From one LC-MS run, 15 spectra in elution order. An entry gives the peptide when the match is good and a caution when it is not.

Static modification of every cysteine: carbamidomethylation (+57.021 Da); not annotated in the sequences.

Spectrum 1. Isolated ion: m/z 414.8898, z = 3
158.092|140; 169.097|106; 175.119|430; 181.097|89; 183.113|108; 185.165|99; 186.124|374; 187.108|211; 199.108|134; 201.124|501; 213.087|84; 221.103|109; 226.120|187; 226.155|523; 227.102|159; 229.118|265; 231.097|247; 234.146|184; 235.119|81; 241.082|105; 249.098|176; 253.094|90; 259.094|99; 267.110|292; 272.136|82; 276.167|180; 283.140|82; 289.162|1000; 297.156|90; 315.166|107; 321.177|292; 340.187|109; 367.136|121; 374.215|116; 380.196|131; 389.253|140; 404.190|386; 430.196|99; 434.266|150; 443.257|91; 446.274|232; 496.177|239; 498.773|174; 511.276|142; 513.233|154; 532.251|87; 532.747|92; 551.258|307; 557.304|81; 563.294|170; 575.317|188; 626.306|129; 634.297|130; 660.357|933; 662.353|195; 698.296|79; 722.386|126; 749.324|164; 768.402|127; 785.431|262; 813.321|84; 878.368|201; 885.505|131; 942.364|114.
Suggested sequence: no peptide assigned

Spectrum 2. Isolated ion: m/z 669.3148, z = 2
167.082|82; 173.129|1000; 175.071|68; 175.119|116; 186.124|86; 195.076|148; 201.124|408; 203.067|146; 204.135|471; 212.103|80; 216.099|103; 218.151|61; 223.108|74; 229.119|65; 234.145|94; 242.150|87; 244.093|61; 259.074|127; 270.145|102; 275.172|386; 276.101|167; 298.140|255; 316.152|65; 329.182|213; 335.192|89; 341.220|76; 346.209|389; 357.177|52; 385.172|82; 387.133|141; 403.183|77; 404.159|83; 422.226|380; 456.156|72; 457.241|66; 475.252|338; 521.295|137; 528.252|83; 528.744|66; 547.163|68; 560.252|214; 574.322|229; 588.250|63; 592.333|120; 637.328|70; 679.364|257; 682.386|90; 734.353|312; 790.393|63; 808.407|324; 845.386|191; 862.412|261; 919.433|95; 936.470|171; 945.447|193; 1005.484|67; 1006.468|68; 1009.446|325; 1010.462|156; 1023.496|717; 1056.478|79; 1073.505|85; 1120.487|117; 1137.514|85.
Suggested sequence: SLQM[+15.9949]QCVEAAGK
Probability: 0.99
Alternative assignments: -
Modifications: oxidation on M4; Order taken from the database: S1-L2, G11-K12
Annotation: a2 = 173.129, y2 = 204.135, b2 = 201.124, y4 = 346.209, y3 = 275.172, y5 = 475.252, y9 = 1009.446, y7 = 734.353, y8 = 862.412, y6 = 574.322, y10-H2O²⁺ = 560.252, b3 = 329.182, y9-CH4SO = 945.447, y8-NH3 = 845.386, internal-QM[+15.9949] = 276.101, y10-NH3 = 1120.487, internal-LQ = 242.150, y2-H2O = 186.124, y10-CH4SO = 1073.505, y10 = 1137.514, internal-QM[+15.9949]Q = 404.159, y5-H2O = 457.241, internal-VE = 229.119

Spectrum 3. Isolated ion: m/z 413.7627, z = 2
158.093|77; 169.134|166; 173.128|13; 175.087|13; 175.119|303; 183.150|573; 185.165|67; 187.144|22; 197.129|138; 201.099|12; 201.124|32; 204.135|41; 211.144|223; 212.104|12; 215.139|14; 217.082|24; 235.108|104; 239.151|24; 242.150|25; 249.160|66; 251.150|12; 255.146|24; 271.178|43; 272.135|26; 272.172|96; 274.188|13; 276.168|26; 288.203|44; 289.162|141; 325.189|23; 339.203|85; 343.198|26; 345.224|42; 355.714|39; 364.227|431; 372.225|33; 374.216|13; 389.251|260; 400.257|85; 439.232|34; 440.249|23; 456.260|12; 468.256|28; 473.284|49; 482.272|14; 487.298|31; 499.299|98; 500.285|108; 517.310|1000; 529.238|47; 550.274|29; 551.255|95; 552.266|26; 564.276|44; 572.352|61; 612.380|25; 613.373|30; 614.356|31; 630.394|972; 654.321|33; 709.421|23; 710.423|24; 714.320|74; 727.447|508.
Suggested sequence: VPLQTLR
Probability: 0.95
Alternative assignments: -
Modifications: none; Order taken from the database: none
Annotation: y4 = 517.310, y5 = 630.394, internal-PL-CO = 183.150, y6 = 727.447, y6²⁺ = 364.227, y1 = 175.119, y3 = 389.251, internal-PL = 211.144, a2 = 169.134, b2 = 197.129, y4-NH3 = 500.285, y4-H2O = 499.299, internal-PLQ = 339.203, y1-NH3 = 158.093, y2 = 288.203, y2-NH3 = 271.178, y6-NH3²⁺ = 355.714, y3-NH3 = 372.225, y5-NH3 = 613.373, internal-LQT = 343.198, internal-LQ = 242.150, y5-H2O = 612.380, y6-NH3 = 710.423, internal-PLQT = 440.249, internal-LQT-H2O = 325.189, internal-TL-CO = 187.144, internal-TL = 215.139

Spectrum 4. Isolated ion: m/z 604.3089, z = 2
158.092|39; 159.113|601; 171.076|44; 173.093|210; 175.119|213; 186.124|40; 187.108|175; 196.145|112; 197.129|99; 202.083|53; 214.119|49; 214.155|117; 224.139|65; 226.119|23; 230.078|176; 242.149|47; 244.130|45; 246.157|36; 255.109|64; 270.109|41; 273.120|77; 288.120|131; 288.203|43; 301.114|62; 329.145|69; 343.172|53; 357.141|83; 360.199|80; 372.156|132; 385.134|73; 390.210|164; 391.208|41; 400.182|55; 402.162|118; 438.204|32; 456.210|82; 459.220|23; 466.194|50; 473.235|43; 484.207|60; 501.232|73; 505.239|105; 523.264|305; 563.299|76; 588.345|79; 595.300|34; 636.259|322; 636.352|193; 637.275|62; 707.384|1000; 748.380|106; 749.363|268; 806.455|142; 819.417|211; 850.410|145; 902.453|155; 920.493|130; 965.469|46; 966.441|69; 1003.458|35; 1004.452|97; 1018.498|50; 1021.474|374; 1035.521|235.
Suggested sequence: EAQATALYANR
Probability: 0.90
Alternative assignments: -
Modifications: none; Order taken from the database: E1-Q3, A9-N10
Annotation: y6 = 707.384, y4 = 523.264, y1 = 175.119, a2 = 173.093, y5 = 636.352, y3 = 360.199, b5 = 501.232, b3 = 329.145, b5-NH3 = 484.207, b4 = 400.182, y3-NH3 = 343.172, internal-ATA = 244.130, a5 = 473.235, y1-NH3 = 158.092, prec-H2O²⁺ = 595.300, internal-ATA-H2O = 226.119

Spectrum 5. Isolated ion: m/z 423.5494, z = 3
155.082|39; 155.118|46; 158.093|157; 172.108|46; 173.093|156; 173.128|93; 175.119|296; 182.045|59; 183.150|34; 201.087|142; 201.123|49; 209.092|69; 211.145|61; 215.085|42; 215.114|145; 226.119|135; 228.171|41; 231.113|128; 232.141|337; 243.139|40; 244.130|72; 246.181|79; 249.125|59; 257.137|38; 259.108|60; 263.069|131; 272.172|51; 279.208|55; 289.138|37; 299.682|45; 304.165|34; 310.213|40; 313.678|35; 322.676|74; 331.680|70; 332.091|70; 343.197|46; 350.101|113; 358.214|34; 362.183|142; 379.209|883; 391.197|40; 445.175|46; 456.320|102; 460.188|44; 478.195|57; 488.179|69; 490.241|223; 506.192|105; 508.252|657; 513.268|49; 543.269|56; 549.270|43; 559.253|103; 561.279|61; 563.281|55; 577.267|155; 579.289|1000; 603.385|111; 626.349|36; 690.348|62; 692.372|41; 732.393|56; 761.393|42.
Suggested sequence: VKDM[+15.9949]SLAEFGR
Probability: 0.99
Alternative assignments: -
Modifications: oxidation on M4; Order taken from the database: V1-K2, M4-S5
Annotation: y5 = 579.289, y3 = 379.209, y4 = 508.252, y2 = 232.141, y1 = 175.119, y4-H2O = 490.241, y1-NH3 = 158.093, internal-AE-CO = 173.093, b5 = 577.267, y2-NH3 = 215.114, internal-AE = 201.087, y3-NH3 = 362.183, internal-DM[+15.9949] = 263.069, internal-DM[+15.9949]S = 350.101, b5-H2O = 559.253, internal-SL-CO = 173.128, internal-KD = 244.130, internal-DM[+15.9949]S-H2O = 332.091, b6 = 690.348, y5-H2O = 561.279, b2-NH3 = 211.145, internal-KDM[+15.9949]S = 478.195, internal-SL = 201.123, b5-CH4SO = 513.268, b3 = 343.197, a5 = 549.270, b7 = 761.393, b2 = 228.171, y6 = 692.372, b5²⁺ = 289.138, b6-CH4SO = 626.349

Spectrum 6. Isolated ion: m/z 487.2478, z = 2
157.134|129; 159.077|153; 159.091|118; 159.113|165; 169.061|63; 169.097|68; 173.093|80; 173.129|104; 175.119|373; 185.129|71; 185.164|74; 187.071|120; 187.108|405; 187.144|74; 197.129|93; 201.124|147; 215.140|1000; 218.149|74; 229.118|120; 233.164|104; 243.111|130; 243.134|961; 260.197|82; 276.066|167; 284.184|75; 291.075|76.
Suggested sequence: no peptide assigned

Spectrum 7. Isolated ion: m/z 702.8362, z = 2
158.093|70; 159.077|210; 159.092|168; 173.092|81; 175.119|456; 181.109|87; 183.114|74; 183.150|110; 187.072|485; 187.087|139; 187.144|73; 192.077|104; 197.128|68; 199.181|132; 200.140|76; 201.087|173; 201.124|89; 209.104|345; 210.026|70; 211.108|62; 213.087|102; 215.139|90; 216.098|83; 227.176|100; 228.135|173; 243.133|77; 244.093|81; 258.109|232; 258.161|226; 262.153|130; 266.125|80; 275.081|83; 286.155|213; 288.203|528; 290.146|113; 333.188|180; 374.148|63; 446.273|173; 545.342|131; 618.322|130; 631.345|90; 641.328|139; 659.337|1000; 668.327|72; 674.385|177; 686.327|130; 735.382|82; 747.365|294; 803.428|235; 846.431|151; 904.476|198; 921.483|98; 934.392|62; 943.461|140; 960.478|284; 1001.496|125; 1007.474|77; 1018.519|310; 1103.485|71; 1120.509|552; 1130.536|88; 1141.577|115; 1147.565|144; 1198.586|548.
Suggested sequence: not identified

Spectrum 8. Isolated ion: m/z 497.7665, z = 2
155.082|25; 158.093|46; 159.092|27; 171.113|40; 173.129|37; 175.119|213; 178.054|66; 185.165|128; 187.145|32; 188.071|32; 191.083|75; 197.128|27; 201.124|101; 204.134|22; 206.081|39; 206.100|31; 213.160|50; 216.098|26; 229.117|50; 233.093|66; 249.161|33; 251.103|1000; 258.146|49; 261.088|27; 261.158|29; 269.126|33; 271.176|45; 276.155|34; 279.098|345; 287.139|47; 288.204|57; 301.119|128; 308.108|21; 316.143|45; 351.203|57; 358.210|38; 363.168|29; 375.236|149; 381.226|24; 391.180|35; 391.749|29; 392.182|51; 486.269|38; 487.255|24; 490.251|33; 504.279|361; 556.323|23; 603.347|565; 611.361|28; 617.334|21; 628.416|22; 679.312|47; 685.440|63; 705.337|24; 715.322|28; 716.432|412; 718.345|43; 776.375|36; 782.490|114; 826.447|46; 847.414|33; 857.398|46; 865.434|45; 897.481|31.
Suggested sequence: DYLVESLR
Probability: 0.98
Alternative assignments: -
Modifications: none; Order taken from the database: D1-Y2
Annotation: a2 = 251.103, y5 = 603.347, y6 = 716.432, y4 = 504.279, b2 = 279.098, y1 = 175.119, y3 = 375.236, internal-LV-CO = 185.165, internal-SL = 201.124, y2 = 288.204, b3 = 392.182, internal-LV = 213.160, internal-VE = 229.117, y1-NH3 = 158.093, y2-NH3 = 271.176, y3-NH3 = 358.210, y4-H2O = 486.269, internal-SL-CO = 173.129, b2-H2O = 261.088, y4-NH3 = 487.255

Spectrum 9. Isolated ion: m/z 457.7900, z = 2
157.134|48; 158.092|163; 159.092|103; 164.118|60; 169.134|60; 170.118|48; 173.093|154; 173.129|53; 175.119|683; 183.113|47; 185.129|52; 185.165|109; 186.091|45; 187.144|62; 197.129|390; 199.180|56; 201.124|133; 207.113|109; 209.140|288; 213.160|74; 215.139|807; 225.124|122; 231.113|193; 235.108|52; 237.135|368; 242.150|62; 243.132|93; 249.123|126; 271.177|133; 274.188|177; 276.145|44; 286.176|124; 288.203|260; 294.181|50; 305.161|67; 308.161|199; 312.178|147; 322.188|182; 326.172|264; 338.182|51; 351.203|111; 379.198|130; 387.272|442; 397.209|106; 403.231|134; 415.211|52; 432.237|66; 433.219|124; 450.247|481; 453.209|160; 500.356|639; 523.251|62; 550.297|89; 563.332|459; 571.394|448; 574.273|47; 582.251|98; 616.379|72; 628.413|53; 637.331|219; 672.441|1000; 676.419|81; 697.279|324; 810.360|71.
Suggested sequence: EITALVLR
Probability: 0.95
Alternative assignments: -
Modifications: none; Order taken from the database: E1-I2
Annotation: y6 = 672.441, a2 = 215.139, y1 = 175.119, y4 = 500.356, y5 = 571.394, y3 = 387.272, b3-H2O = 326.172, y2 = 288.203, y1-NH3 = 158.092, internal-TA = 173.093, y2-NH3 = 271.177, internal-ITA = 286.176, b2-H2O = 225.124, internal-LV-CO = 185.165, b4-H2O = 397.209, b2 = 243.132, internal-LV = 213.160, internal-AL = 185.129, internal-AL-CO = 157.134

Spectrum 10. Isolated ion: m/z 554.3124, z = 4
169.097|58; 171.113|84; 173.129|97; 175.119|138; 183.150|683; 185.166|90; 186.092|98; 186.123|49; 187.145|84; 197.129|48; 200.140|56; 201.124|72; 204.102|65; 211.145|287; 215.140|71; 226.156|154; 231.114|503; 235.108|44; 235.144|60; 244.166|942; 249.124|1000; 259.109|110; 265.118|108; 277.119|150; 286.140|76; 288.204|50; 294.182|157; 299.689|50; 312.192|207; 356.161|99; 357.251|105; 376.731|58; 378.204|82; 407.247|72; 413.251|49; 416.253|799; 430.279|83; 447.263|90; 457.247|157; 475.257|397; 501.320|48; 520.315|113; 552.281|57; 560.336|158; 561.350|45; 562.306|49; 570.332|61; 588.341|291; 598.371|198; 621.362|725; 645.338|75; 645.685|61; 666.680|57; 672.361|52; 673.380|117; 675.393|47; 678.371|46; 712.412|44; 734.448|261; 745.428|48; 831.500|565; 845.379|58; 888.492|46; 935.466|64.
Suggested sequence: unassigned

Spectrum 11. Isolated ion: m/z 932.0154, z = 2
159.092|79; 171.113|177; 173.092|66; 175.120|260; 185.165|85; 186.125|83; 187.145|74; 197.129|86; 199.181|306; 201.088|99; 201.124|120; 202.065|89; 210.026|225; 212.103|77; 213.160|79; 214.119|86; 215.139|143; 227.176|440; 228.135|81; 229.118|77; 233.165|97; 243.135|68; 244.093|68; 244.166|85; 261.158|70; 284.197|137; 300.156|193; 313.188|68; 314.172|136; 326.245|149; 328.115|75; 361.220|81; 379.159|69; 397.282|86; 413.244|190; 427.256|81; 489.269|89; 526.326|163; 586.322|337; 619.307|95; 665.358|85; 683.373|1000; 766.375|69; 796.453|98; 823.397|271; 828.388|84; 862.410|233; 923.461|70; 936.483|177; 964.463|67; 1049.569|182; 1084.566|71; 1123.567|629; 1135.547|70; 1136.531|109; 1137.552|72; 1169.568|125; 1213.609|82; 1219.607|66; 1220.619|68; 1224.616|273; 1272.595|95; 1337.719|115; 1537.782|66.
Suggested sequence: LLVAETLVCVFEALTGK
Probability: 0.60
Alternative assignments: -
Annotation: b2 = 227.176, a2 = 199.181, internal-VAE = 300.156, internal-LVAE = 413.244, b5 = 526.326, b3 = 326.245, internal-LVA = 284.197, internal-EAL = 314.172, y12 = 1337.719, b4 = 397.282, y2-H2O = 186.125, y14 = 1537.782

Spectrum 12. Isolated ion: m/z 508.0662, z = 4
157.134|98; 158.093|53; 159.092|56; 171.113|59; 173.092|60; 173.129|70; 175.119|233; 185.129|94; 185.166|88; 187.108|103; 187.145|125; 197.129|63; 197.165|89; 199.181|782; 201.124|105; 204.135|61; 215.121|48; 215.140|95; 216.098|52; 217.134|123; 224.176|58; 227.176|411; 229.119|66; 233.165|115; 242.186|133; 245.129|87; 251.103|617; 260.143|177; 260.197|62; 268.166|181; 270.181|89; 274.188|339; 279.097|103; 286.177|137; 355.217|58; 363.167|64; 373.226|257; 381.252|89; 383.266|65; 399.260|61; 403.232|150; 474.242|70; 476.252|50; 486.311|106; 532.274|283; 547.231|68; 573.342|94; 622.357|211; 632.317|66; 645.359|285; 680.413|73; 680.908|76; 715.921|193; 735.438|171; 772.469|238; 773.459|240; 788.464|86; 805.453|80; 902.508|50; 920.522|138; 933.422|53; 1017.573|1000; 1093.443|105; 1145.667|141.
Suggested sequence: MKLIIATIKPFKLEEVR
Probability: 0.99
Alternative assignments: -
Modifications: none; Order taken from the database: M1-K2, T7-I8
Annotation: y8 = 1017.573, internal-LI-CO = 199.181, internal-LI = 227.176, y2 = 274.188, y5 = 645.359, y4 = 532.274, b3 = 373.226, y6 = 773.459, y13²⁺ = 772.469, y1 = 175.119, y12²⁺ = 715.921, internal-IAT-H2O = 268.166, b2 = 260.143, y3 = 403.232, y9 = 1145.667, y7 = 920.522, internal-IAT = 286.177, internal-KL = 242.186, internal-TI-CO = 187.145, internal-PF-CO = 217.134, b4 = 486.311, internal-EV-CO = 201.124, internal-IA-CO = 157.134, internal-TI = 215.140, internal-IA = 185.129, y9²⁺ = 573.342, internal-PF = 245.129, y11²⁺ 13C = 680.908, y11²⁺ = 680.413, internal-EV = 229.119, internal-TI-H2O = 197.129, internal-IIAT = 399.260, internal-AT = 173.092, b3-H2O = 355.217, y1-NH3 = 158.093, y7-H2O = 902.508

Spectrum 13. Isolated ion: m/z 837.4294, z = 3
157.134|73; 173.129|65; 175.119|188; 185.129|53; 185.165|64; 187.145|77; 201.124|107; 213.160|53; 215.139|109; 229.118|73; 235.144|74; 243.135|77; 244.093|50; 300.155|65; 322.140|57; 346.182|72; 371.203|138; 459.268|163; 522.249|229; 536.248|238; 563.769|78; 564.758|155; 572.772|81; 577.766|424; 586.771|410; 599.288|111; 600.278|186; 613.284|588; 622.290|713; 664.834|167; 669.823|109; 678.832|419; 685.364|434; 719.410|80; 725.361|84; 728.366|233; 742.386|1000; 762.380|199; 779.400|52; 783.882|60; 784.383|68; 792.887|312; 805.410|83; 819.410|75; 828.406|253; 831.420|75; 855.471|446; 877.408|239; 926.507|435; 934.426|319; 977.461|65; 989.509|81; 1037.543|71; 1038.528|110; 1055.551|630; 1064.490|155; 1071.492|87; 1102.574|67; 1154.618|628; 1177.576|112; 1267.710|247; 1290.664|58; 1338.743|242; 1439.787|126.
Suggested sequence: RVDLYDDGHTAIVEAIGPELGNR
Probability: 0.99
Alternative assignments: -
Modifications: none; Order taken from the database: V2-D3, L4-D6, P18-E19, G21-N22
Annotation: y7 = 742.386, b11²⁺ = 622.290, y10 = 1055.551, y11 = 1154.618, b11-H2O²⁺ = 613.284, y8 = 855.471, y9 = 926.507, y6 = 685.364, b10-H2O²⁺ = 577.766, b12²⁺ = 678.832, b10²⁺ = 586.771, b8 = 934.426, b14²⁺ = 792.887, b15²⁺ = 828.406, y12 = 1267.710, y13 = 1338.743, b7 = 877.408, b9²⁺ = 536.248, b13²⁺ = 728.366, b6 = 762.380, y1 = 175.119, y4 = 459.268, b3 = 371.203, y14 = 1439.787, y22²⁺ = 1177.576, y10-NH3 = 1038.528, b12-H2O²⁺ = 669.823, internal-EL-CO = 215.139, internal-DL-CO = 201.124, b9 = 1071.492, y7-NH3 = 725.361, internal-EL = 243.135, prec-H2O³⁺ = 831.420, internal-AI-CO = 157.134, internal-DL = 229.118, y3 = 346.182, y10-H2O = 1037.543, b14-H2O²⁺ 13C = 784.383, internal-VEA = 300.155, internal-IV-CO = 185.165, b14-H2O²⁺ = 783.882, internal-IV = 213.160, internal-AI = 185.129

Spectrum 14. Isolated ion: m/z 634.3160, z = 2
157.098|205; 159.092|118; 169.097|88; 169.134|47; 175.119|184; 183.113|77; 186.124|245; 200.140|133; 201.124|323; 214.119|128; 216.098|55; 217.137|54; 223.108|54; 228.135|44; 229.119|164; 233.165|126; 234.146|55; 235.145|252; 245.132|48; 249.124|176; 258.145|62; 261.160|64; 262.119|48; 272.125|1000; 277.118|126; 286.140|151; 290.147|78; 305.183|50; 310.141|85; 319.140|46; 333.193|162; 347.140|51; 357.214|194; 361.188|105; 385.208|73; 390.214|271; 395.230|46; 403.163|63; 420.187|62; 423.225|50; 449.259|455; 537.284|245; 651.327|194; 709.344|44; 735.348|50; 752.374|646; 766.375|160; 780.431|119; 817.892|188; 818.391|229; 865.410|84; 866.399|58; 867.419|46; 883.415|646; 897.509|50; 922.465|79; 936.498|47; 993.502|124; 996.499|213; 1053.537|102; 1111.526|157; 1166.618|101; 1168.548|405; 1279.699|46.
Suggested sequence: VGDLSSAIM[+15.9949]GSSK
Probability: 0.85
Alternative assignments: -
Modifications: oxidation on M9; Order taken from the database: A7-S11, S12-K13
Annotation: b3 = 272.125, y9 = 883.415, y12 = 1168.548, y10 = 996.499, b2 = 157.098, a4 = 357.214, y11 = 1111.526, internal-GDL = 286.140, y9-H2O = 865.410, b4 = 385.208, y9-NH3 = 866.399, y2 = 234.146, y7 = 709.344

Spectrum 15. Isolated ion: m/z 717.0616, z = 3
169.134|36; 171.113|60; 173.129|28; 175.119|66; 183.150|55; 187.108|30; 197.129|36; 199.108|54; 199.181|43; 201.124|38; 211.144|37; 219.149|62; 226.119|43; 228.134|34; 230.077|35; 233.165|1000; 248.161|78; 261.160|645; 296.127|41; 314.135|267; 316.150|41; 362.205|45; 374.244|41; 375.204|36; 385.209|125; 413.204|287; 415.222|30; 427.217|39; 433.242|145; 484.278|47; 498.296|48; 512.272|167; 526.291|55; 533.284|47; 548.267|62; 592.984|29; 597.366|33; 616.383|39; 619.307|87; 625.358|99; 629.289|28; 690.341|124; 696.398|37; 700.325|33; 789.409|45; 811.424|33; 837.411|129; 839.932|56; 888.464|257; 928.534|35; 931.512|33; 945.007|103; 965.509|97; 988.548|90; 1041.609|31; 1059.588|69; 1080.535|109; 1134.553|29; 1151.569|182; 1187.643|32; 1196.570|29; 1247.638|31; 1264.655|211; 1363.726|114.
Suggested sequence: FILPTDVVLADKFAADANTK
Probability: 0.99
Alternative assignments: -
Modifications: none; Order taken from the database: F1-I2, D6-V7, T19-K20
Annotation: a2 = 233.165, b2 = 261.160, internal-PTDV = 413.204, internal-PTD = 314.135, y17²⁺ = 888.464, y12 = 1264.655, y11 = 1151.569, internal-PTDVV = 512.272, y4 = 433.242, y8 = 837.411, y7 = 690.341, y13 = 1363.726, y10 = 1080.535, y18²⁺ = 945.007, internal-PTDVVL = 625.358, y9 = 965.509, y6 = 619.307, y2 = 248.161, y5 = 548.267, internal-PT-CO = 171.113, y16²⁺ = 839.932, internal-LP-CO = 183.150, internal-PT = 199.108, y3 = 362.205, y15²⁺ = 789.409, internal-PTD-H2O = 296.127, b3 = 374.244, internal-TDV = 316.150, internal-LPTD = 427.217, internal-LP = 211.144, y12-NH3 = 1247.638, internal-TDVV = 415.222, y11-NH3 = 1134.553
Looks chimeric with: FVQAGSEVSALLGR, charge 2, m/z 717.40; its peaks: y1 = 175.119, b3 = 375.204, y6 = 616.383, y10 = 988.548, y11 = 1059.588, y12 = 1187.643

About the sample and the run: Peptides were generated by digestion with trypsin. These spectra were measured on Q Exactive.